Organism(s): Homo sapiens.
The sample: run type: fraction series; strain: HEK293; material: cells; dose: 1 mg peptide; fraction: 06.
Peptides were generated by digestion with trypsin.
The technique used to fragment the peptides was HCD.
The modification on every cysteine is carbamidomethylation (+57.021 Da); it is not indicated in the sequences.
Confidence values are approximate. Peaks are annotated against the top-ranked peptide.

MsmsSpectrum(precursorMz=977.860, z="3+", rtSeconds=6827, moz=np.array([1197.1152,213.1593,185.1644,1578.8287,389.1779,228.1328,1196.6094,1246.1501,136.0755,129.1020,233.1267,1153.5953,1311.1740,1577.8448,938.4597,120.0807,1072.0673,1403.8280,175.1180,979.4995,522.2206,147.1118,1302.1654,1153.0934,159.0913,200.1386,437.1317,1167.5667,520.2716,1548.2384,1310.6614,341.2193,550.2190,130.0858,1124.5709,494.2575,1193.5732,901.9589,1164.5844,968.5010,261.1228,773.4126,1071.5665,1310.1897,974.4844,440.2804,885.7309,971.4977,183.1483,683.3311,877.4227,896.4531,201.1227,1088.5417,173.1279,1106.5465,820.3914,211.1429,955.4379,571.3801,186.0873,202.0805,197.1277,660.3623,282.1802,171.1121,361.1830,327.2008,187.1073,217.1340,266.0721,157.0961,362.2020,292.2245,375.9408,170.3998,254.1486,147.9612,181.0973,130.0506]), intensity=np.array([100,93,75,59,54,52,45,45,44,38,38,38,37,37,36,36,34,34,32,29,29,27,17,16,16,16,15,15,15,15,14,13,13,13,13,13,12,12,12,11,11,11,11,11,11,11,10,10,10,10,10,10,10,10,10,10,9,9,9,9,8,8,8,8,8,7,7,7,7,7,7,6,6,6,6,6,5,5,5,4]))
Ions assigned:
y1 147.1118
y3 362.2020
y5 520.2716
y6 683.3311
y7 820.3914
y10 1167.5667
y14 1577.8448
y18(2+) 979.4995
y20(2+) 1071.5665
y21(2+) 1153.0934
y22(2+) 1196.6094
y23(2+) 1246.1501
y24(2+) 1310.1897
b2 213.1593
b4 440.2804
y1-18 129.1020
y1-17 130.0858
a2 185.1644
VQV internal 327.2008
LVQ internal 341.2193
Imm-F 120.0807
Imm-Y 136.0755
y20(2+) 13C 1072.0673
y21(2+) 13C 1153.5953
y22(2+) 13C 1197.1152
Shortlist:
1. VLVQVSYAIGVSHPLSISIFHYGTSQK at M+1	good
Molecular formula: C136H212N34O38
Calculated monoisotopic mass: 2929.5702 Da
Bond coverage: 14 of 26
Protein match: S-adenosylmethionine synthase isoform type-2 (MAT2A, P31153)
Precursor neutral mass: 2930.558 Da (M+1 peak)